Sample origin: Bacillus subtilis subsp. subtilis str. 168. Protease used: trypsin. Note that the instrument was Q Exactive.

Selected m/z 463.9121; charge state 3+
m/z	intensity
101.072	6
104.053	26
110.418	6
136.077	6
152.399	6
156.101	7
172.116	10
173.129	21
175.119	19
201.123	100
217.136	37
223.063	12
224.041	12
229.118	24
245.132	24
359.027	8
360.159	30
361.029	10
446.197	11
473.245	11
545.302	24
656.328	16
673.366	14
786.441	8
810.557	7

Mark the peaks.
175.119 y1 +R
545.302 y4 +EQI
673.366 y5 +Q
786.441 y6 +I
229.118 b2 +DI
360.159 b3 +M
473.245 b4 +L
656.328 y5-NH3
201.123 a2
217.136 int. IM-CO
245.132 int. IM
101.072 Q immonium
104.053 M immonium

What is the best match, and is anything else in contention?
DIMLMIQEQIR 99%